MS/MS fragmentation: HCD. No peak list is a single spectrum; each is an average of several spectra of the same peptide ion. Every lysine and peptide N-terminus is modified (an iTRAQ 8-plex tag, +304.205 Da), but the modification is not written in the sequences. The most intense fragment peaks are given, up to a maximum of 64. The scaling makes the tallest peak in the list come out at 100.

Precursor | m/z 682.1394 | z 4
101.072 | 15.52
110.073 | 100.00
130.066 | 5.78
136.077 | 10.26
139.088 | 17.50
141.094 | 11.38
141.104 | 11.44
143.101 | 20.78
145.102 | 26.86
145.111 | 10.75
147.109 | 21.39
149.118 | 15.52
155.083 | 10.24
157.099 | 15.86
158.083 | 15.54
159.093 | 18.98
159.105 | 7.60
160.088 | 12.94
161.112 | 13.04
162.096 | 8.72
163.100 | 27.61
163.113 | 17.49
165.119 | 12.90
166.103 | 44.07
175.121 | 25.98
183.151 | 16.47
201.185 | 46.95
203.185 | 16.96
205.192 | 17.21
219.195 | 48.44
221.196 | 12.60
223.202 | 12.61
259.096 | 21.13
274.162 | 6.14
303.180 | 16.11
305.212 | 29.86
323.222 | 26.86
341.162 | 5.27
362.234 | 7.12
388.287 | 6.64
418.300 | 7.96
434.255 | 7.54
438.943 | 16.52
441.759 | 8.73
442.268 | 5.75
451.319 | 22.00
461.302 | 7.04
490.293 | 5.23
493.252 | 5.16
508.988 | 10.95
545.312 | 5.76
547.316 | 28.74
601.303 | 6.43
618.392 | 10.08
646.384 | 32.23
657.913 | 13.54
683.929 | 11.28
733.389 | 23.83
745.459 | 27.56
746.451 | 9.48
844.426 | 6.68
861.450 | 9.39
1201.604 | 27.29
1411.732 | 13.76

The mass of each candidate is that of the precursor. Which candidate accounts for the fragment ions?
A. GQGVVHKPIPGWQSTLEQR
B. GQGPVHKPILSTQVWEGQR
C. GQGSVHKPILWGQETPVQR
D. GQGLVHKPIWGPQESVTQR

A fits best. Per candidate, the matched b and y ions number 17 for A, 6 for B, 6 for C and 5 for D.

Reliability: 0.99
Fragment ions:
110.073: imm H
646.384: b4+
305.212: cleaved tag
547.316: b3+
745.459: b5+
1201.604: y10+
175.121: y1+
733.389: y6+
159.093: imm W
438.943: b7+++
303.180: y2+
101.072: imm Q
1411.732: y12+
657.913: b7++
508.988: b9+++
618.392: a4+
746.451: b5+ iso1
861.450: y7+
441.759: b6++
362.234: b1+
844.426: y7-NH3+
601.303: y10++
545.312: y4+
442.268: b6++ iso1
341.162: int PGW
490.293: b2+